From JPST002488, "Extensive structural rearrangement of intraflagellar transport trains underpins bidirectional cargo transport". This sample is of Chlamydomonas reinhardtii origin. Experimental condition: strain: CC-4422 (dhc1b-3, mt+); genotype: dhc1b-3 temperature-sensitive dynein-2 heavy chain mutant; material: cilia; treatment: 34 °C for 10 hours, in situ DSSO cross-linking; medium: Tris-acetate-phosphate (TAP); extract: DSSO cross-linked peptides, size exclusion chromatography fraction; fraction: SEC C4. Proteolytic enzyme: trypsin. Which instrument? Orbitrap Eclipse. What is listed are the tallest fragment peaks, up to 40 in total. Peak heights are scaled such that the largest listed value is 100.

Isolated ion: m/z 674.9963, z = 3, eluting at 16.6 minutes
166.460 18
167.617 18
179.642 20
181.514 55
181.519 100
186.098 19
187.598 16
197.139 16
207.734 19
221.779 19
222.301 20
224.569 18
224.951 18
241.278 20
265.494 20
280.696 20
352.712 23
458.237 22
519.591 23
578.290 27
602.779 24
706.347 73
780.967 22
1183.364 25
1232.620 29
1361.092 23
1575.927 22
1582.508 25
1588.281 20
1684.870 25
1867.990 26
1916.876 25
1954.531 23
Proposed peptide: QPHGHYAPTAGSLGAASASSR
Estimated probability: 60%
Observed mass: 2021.967 Da
Explained peaks:
- 578.290: y6
- 706.347: y8
- 1232.620: y14
- 602.779: b12++